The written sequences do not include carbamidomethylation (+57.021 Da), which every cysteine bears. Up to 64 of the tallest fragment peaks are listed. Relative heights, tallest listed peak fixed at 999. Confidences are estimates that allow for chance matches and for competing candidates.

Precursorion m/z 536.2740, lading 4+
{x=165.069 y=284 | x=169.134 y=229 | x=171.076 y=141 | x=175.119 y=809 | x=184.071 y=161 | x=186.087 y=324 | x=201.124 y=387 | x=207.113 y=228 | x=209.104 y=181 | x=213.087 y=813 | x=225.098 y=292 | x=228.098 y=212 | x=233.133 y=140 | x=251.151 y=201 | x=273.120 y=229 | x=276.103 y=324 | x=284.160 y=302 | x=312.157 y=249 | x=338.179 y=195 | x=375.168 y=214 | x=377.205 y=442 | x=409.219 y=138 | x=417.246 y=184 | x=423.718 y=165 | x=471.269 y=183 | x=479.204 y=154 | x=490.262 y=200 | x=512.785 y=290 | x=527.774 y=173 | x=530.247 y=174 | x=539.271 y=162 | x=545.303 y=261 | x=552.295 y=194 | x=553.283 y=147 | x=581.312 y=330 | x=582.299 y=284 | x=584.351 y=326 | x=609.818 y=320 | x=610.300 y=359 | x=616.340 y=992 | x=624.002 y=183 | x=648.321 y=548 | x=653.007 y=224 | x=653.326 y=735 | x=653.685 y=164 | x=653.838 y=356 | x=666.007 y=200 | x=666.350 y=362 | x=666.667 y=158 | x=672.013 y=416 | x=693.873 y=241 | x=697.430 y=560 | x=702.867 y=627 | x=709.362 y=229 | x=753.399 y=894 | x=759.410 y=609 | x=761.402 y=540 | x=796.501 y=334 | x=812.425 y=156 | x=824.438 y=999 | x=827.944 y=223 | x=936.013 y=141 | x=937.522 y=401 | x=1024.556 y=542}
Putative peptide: GAGSGASHLVSGHSLAHAQLER (99%)
Intensity explained: 55% | Bond coverage: 17 of 21 | Protein: 8-amino-7-oxononanoate synthase (bioF, Q1LS75) | Protein positions: 74-95 | Species: Cupriavidus metallidurans | Peptide ends: one end was not made by the enzyme
Interpreted peaks: y1 (175.119), b3 (186.087), internal-SL (201.124), internal-AH (209.104), internal-SH (225.098), internal-HL (251.151), b4 (273.120), y6²⁺ (377.205), internal-ASHL (409.219), y3 (417.246), y9²⁺ (512.785), y4 (545.303), y15³⁺ (552.295), y10²⁺ (581.312), y11²⁺ (609.818), y5 (616.340), y18³⁺ (624.002), y19³⁺ (653.007), y12²⁺ (653.326), y20³⁺ (672.013), y13-H2O²⁺ (693.873), y13²⁺ (702.867), y6 (753.399), y14²⁺ (759.410), y7 (824.438), y15²⁺ (827.944), y8 (937.522), y9 (1024.556)

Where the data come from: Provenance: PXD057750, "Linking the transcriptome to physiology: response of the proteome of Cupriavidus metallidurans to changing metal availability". The sample was prepared from Cupriavidus metallidurans CH34. Enzyme: trypsin. Mass spectrometer Orbitrap Exploris 480, fragmentation HCD.